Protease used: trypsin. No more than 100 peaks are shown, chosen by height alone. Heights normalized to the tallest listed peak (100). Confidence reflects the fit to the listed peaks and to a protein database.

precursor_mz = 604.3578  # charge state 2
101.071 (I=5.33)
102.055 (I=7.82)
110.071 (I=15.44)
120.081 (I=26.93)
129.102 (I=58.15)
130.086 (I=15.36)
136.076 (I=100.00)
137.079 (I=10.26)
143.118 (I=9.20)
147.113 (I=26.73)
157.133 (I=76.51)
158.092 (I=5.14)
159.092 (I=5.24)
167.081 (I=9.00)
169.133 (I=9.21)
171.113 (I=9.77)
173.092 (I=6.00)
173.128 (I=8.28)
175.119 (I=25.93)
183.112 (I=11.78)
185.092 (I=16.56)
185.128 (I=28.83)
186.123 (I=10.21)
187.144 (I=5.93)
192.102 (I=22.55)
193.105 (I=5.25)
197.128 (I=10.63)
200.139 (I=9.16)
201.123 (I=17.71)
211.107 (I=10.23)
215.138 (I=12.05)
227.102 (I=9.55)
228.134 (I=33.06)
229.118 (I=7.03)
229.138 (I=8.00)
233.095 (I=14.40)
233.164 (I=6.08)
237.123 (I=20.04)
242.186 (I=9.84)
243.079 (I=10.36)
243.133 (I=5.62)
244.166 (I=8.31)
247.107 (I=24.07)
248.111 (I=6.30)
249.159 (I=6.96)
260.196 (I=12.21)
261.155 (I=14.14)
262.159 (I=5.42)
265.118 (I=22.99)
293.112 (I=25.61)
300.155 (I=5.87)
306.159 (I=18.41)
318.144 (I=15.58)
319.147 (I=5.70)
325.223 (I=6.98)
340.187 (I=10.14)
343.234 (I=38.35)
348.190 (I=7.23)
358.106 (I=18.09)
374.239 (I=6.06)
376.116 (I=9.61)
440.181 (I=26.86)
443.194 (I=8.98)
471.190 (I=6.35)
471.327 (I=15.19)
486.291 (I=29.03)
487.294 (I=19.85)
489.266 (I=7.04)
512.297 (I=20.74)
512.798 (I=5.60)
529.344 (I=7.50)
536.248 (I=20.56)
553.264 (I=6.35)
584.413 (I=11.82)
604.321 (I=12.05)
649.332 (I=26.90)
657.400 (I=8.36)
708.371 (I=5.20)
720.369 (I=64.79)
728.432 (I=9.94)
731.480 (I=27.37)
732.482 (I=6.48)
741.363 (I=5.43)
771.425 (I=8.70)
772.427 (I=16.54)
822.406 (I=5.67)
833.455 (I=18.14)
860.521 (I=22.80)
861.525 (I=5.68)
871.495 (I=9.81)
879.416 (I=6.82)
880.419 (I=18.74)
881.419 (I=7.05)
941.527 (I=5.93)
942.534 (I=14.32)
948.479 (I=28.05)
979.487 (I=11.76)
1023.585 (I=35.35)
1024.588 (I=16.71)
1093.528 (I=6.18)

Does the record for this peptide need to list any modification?
None.

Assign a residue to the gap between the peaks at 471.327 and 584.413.
The spacing of 113.086 matches leucine or isoleucine (L/I), whose residue mass is 113.084.

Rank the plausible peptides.
AIYEFLKPVK
Probability correct: 0.99
Next best: nothing close

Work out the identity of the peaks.
147.113 y1
343.234 y3
471.327 y4
584.413 y5
731.480 y6
860.521 y7
1023.585 y8
512.297 y8++
185.128 b2
348.190 b3
129.102 y1-H2O
130.086 y1-NH3
325.223 y3-H2O
157.133 a2
440.181 int YEF
553.264 int IYEF
102.055 imm. E
120.081 imm. F
136.076 imm. Y
137.079 imm. Y 13C
512.798 y8++ 13C
732.482 y6 13C
861.525 y7 13C
1024.588 y8 13C

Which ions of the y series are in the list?
y1, y3, y4, y5, y6, y7 and y8.

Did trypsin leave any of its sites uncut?
No.

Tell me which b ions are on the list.
b2 and b3.

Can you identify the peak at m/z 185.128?
Peak at m/z 185.128, assigned b2: the first 2 residues (AI), charge 1+.